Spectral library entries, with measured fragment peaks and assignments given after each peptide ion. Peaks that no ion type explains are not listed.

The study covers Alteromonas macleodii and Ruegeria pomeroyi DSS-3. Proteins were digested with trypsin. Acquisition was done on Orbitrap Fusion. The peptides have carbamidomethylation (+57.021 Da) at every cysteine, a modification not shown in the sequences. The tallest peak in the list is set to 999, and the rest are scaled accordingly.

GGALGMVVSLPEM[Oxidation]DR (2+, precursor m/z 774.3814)
  [175.119,789] y1
  [186.087,292] b3
  [242.149,208] int(GAL)
  [271.176,124] a4
  [299.172,171] b4
  [356.192,182] b5
  [387.205,216] int(GMVV)
  [487.232,166] b6
  [586.304,79] b7
  [599.277,274] y5-CH4SO
  [663.274,509] y5
  [712.361,126] y6-CH4SO
  [776.364,212] y6
  [799.392,326] y7-CH4SO
  [863.390,411] y7
  [898.460,634] y8-CH4SO
  [962.459,508] y8
  [997.528,288] y9-CH4SO
  [1061.526,999] y9
  [1128.565,198] y10-CH4SO
  [1185.590,466] y11-CH4SO
  [1192.569,70] y10
  [1249.596,288] y11
Conf.: high, 99%

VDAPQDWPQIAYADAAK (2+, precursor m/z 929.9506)
  [200.139,50] y2-H2O
  [215.102,59] b2
  [218.150,51] y2
  [289.186,58] y3
  [297.156,35] int(APQ)
  [339.203,109] int(PQI)
  [341.145,601] int(PQD)
  [404.215,108] y4
  [410.240,93] int(PQIA)
  [412.183,160] int(DAPQ)
  [475.251,125] y5
  [527.222,152] int(PQDW)
  [573.299,48] int(PQIAY)
  [638.313,122] y6
  [709.349,204] y7
  [787.384,99] y14++
  [787.891,163] y14++ isotope
  [822.439,94] y8
  [1047.544,999] y10
  [1233.625,241] y11
  [1348.650,113] y12
Conf.: high, 99%

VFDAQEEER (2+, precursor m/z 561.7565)
  [158.092,54] y1-NH3
  [175.119,543] y1
  [187.071,33] int(DA)
  [219.149,690] a2
  [235.107,49] int(FD-CO)
  [247.143,170] b2
  [263.102,121] int(FD)
  [304.161,162] y2
  [334.140,36] int(FDA)
  [433.206,126] b4
  [673.285,61] b6-NH3
  [690.310,139] b6
  [761.344,494] y6
  [859.349,42] y7-NH3
  [876.369,999] y7
  [1023.436,236] y8
Conf.: high, 99%

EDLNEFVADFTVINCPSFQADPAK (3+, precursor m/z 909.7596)
  [185.165,58] int(VI-CO)
  [201.124,73] y2-NH3
  [213.160,58] int(VI)
  [216.098,108] int(NE-CO)
  [218.150,83] y2
  [227.066,70] b2-H2O
  [228.134,191] int(LN)
  [235.108,63] int(SF)
  [244.093,152] int(NE)
  [245.076,192] b2
  [275.081,135] int(NC)
  [315.129,66] int(QAD)
  [315.203,699] y3
  [340.151,72] b3-H2O
  [358.165,67] b3
  [388.163,92] int(INC)
  [391.161,163] int(NEF)
  [430.231,130] y4
  [454.192,97] b4-H2O
  [460.220,145] int(PSFQ)
  [472.202,81] b4
  [480.744,78] y9++
  [501.268,130] y5
  [560.757,66] y10++
  [561.260,70] y10++ isotope
  [583.234,233] b5-H2O
  [601.250,110] b5
  [612.303,58] y6-NH3
  [629.328,145] y6
  [646.284,389] int(PSFQAD)
  [730.308,80] b6-H2O
  [731.297,80] b6-NH3
  [748.318,114] b6
  [776.395,97] y7
  [830.361,86] b7-NH3
  [847.383,152] b7
  [863.431,92] y8
  [918.425,59] b8
  [942.465,57] y9-H2O
  [960.479,999] y9
  [1033.444,123] b9
  [1120.511,292] y10
  [1217.524,82] y11-NH3
  [1234.553,404] y11
  [1263.554,101] b11-H2O
  [1330.612,72] y12-NH3
  [1347.636,190] y12
  [1348.640,190] y12 isotope
Conf.: high, 99%

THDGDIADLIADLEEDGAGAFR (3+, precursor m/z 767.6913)
  [159.076,232] int(AD-CO)
  [175.119,899] y1
  [185.128,167] int(IA)
  [186.087,115] int(GAG)
  [187.071,204] int(AD)
  [201.123,522] int(DI-CO)
  [215.137,141] int(LE-CO)
  [229.119,169] int(DI)
  [243.133,230] int(LE)
  [300.154,274] int(DIA)
  [450.245,313] y4
  [578.301,831] y6
  [639.274,215] b6
  [693.330,551] y7
  [822.380,595] y8
  [825.336,999] b8
  [938.419,913] b9
  [951.412,257] y9
  [1179.508,221] y11
  [1250.579,521] y12
Conf.: high, 99%